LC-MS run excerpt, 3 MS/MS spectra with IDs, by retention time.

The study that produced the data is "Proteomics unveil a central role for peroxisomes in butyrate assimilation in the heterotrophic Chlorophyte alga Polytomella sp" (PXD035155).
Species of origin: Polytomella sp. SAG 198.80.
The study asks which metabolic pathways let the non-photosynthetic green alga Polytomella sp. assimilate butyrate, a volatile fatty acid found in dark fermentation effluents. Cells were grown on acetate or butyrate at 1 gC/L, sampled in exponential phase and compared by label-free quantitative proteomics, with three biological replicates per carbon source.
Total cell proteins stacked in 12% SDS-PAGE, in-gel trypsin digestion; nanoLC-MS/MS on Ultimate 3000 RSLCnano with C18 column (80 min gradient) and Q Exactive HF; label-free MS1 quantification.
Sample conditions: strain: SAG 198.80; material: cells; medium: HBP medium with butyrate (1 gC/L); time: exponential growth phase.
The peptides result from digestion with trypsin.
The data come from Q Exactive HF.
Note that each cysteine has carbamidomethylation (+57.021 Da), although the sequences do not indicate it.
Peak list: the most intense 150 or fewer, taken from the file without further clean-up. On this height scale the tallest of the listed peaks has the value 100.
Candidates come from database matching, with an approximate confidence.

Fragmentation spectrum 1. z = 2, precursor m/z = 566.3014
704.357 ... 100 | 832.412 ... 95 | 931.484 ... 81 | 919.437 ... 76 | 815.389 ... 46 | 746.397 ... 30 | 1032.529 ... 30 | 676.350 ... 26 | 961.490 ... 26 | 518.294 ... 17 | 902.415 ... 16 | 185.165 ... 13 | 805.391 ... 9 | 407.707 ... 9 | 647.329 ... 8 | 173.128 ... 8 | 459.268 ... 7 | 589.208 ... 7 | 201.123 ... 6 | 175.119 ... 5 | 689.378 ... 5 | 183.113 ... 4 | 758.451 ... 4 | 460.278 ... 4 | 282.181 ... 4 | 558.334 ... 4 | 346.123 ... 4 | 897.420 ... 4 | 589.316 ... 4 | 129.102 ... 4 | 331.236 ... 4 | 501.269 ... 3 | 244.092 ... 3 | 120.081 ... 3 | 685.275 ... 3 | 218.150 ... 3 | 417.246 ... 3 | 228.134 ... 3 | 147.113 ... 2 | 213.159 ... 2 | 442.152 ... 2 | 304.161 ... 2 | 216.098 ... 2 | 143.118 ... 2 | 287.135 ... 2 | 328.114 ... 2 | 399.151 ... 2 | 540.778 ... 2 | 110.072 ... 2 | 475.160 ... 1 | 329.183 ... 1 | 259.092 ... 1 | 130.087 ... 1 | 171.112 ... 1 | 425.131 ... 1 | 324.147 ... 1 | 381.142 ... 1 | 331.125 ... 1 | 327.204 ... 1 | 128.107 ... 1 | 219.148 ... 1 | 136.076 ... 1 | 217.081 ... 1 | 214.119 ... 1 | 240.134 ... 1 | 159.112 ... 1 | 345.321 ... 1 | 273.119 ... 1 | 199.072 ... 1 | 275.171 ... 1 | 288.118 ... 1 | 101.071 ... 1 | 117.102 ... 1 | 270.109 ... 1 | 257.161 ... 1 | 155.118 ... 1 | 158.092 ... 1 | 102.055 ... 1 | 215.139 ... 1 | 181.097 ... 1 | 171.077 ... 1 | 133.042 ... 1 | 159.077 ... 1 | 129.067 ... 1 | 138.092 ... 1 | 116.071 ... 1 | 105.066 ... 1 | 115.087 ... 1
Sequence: LVNESEELAK
Estimated confidence: high, 90%
Modifications: none; Calculated monoisotopic mass: 1130.5819 Da; Backbone bonds with an ion: 8 of 9; Protein match: Uncharacterized protein (PPAR00522_LOCUS17192, A0A7S0VAJ5); Position in protein: 594-603; Measured neutral mass: 1130.588 Da; Residues the ladder does not order: L1-V2
Identified fragments: [(147.113, "y1"), (218.150, "y2"), (331.236, "y3"), (460.278, "y4"), (589.316, "y5"), (676.350, "y6"), (805.391, "y7"), (919.437, "y8"), (213.159, "b2"), (327.204, "b3"), (129.102, "y1-H2O"), (130.087, "y1-NH3"), (201.123, "y2-NH3"), (902.415, "y8-NH3"), (897.420, "b8-NH3"), (185.165, "a2"), (328.114, "internal ESE-H2O"), (331.125, "internal NES"), (346.123, "internal ESE"), (102.055, "imm(E)")]

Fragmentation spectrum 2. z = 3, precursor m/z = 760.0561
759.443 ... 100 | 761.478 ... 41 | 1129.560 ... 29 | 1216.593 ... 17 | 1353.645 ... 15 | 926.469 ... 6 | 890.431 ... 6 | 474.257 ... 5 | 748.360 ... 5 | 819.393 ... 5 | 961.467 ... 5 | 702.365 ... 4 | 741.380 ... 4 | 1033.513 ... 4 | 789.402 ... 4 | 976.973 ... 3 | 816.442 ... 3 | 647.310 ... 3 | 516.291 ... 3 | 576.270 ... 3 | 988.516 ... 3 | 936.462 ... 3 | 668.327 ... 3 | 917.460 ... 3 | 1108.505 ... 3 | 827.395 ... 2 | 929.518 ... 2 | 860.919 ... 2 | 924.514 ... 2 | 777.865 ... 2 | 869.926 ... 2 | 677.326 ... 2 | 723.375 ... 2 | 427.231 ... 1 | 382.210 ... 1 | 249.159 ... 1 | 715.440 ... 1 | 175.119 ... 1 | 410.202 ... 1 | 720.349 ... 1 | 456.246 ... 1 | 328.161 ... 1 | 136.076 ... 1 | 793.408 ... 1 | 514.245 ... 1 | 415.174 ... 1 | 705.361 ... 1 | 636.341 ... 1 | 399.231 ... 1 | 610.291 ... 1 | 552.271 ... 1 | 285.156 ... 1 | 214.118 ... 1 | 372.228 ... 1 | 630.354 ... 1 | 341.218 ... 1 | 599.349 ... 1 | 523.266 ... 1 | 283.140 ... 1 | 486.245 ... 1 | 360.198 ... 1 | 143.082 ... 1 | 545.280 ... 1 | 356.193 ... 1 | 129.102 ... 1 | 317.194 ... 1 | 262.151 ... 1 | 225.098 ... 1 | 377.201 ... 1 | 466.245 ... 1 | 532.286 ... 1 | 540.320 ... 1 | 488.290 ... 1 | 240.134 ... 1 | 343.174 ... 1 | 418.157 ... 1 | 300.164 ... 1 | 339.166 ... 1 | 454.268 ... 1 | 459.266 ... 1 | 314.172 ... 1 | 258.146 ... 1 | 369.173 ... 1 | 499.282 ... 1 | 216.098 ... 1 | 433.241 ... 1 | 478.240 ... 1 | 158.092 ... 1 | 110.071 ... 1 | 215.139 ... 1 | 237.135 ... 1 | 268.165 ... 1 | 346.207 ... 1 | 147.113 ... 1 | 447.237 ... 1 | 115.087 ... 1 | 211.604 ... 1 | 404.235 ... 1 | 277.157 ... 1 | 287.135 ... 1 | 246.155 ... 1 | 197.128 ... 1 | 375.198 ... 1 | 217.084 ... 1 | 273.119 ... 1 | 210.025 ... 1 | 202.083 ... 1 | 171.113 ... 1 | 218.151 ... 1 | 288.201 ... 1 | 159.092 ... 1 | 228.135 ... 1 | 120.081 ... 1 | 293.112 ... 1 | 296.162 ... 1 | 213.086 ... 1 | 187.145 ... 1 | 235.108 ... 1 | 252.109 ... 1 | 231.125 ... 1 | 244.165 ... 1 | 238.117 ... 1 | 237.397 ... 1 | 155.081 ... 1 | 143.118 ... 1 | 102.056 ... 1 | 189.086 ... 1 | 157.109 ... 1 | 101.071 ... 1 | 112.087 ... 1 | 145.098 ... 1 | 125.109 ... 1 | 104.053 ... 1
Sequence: AAANVINTAVHSPAAAATAGQESR
Estimated confidence: very high, 99%
Modifications: none; Calculated monoisotopic mass: 2277.1462 Da; Backbone bonds with an ion: 16 of 23; Protein match: Survival protein SurE-like phosphatase/nucleotidase domain-containing protein (PPAR00522_LOCUS8961, A0A7S0YEY7); Position in protein: 156-179; Measured neutral mass: 2277.146 Da; Residues the ladder does not order: N7-V10, P13-A14, G20-E22
Identified fragments: [(175.119, "y1"), (262.151, "y2"), (576.270, "y5"), (647.310, "y6"), (748.360, "y7"), (819.393, "y8"), (410.202, "y8++"), (890.431, "y9"), (961.467, "y10"), (1129.560, "y12"), (1216.593, "y13"), (1353.645, "y14"), (677.326, "y14++"), (869.926, "y18++"), (926.469, "y19++"), (143.082, "b2"), (214.118, "b3"), (328.161, "b4"), (427.231, "b5"), (540.320, "b6"), (157.109, "y1-H2O"), (158.092, "y1-NH3"), (668.327, "y14-H2O++"), (860.919, "y18-H2O++"), (917.460, "y19-H2O++"), (636.341, "b7-H2O"), (115.087, "a2"), (300.164, "a4"), (143.118, "internal AV-CO"), (171.113, "internal AV"), (216.098, "internal NT"), (225.098, "internal HS"), (228.135, "internal IN"), (237.135, "internal VH"), (240.134, "internal PAA"), (285.156, "internal ANV"), (287.135, "internal NTA"), (356.193, "internal AANV"), (382.210, "internal PAAAA"), (101.071, "imm(Q)"), (102.056, "imm(E)"), (110.071, "imm(H)"), (112.087, "imm(R-NH3)")]

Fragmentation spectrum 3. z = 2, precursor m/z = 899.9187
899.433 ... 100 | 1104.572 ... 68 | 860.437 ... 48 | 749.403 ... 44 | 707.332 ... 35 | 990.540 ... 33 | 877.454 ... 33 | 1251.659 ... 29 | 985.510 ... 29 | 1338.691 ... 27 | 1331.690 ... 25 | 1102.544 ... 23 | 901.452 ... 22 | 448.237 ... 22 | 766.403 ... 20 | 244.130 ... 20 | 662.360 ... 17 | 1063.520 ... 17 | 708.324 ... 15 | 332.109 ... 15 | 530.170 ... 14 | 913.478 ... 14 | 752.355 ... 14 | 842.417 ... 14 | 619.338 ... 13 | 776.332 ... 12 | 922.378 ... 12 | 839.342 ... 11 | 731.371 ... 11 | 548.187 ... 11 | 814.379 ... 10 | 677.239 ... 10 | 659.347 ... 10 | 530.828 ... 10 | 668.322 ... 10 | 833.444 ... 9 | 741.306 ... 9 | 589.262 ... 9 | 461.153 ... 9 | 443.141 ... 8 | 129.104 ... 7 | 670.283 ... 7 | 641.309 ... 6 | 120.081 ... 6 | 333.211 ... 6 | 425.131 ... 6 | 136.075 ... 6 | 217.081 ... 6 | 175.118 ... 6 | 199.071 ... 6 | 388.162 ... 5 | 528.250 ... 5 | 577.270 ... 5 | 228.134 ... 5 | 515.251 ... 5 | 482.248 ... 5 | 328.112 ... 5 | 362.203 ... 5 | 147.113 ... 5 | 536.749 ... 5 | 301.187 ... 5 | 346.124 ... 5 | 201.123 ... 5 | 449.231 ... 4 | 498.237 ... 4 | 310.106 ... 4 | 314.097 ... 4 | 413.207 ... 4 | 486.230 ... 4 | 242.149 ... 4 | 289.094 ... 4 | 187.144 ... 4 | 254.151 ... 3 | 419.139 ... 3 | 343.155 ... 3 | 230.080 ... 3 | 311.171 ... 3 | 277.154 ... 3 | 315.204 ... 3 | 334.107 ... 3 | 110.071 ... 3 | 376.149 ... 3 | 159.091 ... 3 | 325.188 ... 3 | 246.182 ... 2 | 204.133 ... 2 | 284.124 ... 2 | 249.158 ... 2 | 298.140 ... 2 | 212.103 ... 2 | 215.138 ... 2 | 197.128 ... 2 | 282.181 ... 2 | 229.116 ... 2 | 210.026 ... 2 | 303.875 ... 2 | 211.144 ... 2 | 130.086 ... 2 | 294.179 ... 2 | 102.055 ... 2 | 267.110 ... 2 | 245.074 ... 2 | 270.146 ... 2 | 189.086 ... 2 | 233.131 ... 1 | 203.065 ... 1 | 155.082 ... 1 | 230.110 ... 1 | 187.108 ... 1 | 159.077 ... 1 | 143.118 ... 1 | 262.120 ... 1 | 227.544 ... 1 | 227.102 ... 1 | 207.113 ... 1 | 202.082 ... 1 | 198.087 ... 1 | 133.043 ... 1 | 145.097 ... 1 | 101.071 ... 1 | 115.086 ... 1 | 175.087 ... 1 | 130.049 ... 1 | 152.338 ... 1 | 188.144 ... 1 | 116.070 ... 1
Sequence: (+42.01)-SSEDSFNIQSTIDSVK
Estimated confidence: very high, 99%
Modifications: acetylation on the N-terminus; Calculated monoisotopic mass: 1797.8269 Da; Backbone bonds with an ion: 14 of 15; Protein match: Uncharacterized protein (PPAR00522_LOCUS16029, A0A6U0XHU4); Position in protein: 2-17; Measured neutral mass: 1797.823 Da; Residues the ladder does not order: T11-I12
Identified fragments: [(147.113, "y1"), (246.182, "y2"), (333.211, "y3"), (448.237, "y4"), (662.360, "y6"), (749.403, "y7"), (877.454, "y8"), (990.540, "y9"), (1104.572, "y10"), (1251.659, "y11"), (1338.691, "y12"), (130.049, "b1"), (217.081, "b2"), (346.124, "b3"), (461.153, "b4"), (548.187, "b5"), (922.378, "b8"), (130.086, "y1-NH3"), (315.204, "y3-H2O"), (860.437, "y8-NH3"), (199.071, "b2-H2O"), (328.112, "b3-H2O"), (443.141, "b4-H2O"), (530.170, "b5-H2O"), (677.239, "b6-H2O"), (102.055, "a1"), (189.086, "a2"), (187.108, "internal SV"), (187.144, "internal TI-CO"), (197.128, "internal TI-H2O"), (201.123, "internal ID-CO"), (203.065, "internal DS"), (215.138, "internal TI"), (228.134, "internal NI"), (229.116, "internal ID"), (242.149, "internal IQ"), (245.074, "internal ED"), (262.120, "internal FN"), (314.097, "internal SED-H2O"), (332.109, "internal SED"), (419.139, "internal SEDS"), (101.071, "imm(Q)"), (120.081, "imm(F)")]